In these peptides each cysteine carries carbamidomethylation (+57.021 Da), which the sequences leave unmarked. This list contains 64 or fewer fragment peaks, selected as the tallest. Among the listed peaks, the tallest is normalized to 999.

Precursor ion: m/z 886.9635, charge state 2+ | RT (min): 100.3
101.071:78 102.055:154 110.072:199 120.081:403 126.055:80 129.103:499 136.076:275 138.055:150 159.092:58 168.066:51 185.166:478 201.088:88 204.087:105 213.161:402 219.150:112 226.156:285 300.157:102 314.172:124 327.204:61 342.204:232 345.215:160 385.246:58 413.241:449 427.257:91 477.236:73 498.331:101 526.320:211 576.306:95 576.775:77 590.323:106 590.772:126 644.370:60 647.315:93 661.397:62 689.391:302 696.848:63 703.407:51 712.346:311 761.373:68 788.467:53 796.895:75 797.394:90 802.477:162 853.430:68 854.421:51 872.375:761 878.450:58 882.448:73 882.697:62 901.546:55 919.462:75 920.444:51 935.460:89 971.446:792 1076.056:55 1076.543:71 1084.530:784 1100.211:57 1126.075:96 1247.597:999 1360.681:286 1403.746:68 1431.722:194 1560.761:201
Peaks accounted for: {"y6": 712.346, "y7 +C": 872.375, "y8 +V": 971.446, "y9 +L": 1084.530, "y10 +Y": 1247.597, "y11 +L": 1360.681, "y12 +A": 1431.722, "y13 +E": 1560.761, "b2 +LV": 213.161, "b3 +E": 342.204, "b4 +A": 413.241, "b6 +LY": 689.391, "b7 +L": 802.477, "b8 +V": 901.546, "b12": 1403.746, "a2": 185.166, "a4": 385.246, "a6": 661.397, "p-NH3++": 878.450, "int(EA)": 201.088, "int(VEA)": 300.157, "int(EAL)": 314.172, "int(EALY)": 477.236, "E immonium": 102.055, "F immonium": 120.081, "Y immonium": 136.076}
First choice: LVEALYLVCGERGFF
Chance of being right: 0.99
Modifications: only the fixed ones; Monoisotopic mass: 1771.8967 Da; Error: +8.9 ppm; Backbone bonds with an ion: 9 of 14; Measured neutral mass: 1771.912 Da; Residues whose order the peaks leave open: L1-V2, G10-R12, G13-F15

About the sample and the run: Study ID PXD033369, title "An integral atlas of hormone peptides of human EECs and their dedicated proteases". Sample organism: Homo sapiens. Human ileum-derived organoids with doxycycline-inducible NEUROG3 were differentiated into enteroendocrine cells to study prohormone processing. CRISPR-Cas9 knockouts of hormone-processing proteases (PCSK1, PCSK2, PCSK1/PCSK2, CPE, CPB1 and others) were compared with parental and wild-type sibling clones by peptidomics of intracellular lysates and stimulated secretomes, in technical triplicates. The sample: genotype: wild type. The samples were not digested with a protease. Run on Orbitrap Exploris 480.